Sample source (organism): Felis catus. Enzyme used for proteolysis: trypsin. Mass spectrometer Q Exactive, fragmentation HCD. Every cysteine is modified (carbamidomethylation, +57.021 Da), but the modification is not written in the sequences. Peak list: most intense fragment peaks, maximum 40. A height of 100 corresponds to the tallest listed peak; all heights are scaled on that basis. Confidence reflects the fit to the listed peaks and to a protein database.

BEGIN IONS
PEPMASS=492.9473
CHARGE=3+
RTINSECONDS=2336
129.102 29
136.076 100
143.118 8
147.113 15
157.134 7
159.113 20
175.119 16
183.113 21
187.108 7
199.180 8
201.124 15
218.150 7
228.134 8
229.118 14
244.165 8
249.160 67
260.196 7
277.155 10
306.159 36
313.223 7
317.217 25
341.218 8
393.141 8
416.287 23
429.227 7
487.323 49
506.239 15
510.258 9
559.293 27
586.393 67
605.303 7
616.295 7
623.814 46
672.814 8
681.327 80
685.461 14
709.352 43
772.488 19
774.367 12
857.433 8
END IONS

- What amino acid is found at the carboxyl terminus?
  Lysine, symbol K.

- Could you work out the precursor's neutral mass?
  A neutral mass of 1475.820 Da follows from (m/z − 1.00728) × 3.

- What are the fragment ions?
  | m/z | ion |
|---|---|
| 147.11 | y1 +K |
| 260.20 | y2 +L |
| 317.22 | y3 +G |
| 159.11 | y3(2+) |
| 416.29 | y4 +V |
| 487.32 | y5 +A |
| 244.17 | y5(2+) |
| 586.39 | y6 +V |
| 685.46 | y7 +V |
| 772.49 | y8 +S |
| 129.10 | y1-18 |
| 616.30 | b6-18 |
| 774.37 | b8-18 |
| 228.13 | AVG internal |
| 341.22 | AVGL internal |

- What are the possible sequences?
  TSKDTTASVVAVGLK
Est. probability: 99%
Also possible: -

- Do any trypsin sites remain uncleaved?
  Missed sites: 1, after K3.

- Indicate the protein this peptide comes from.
  enoyl-CoA hydratase (HADHA, A0ABI7XMS2), residues 517 to 531.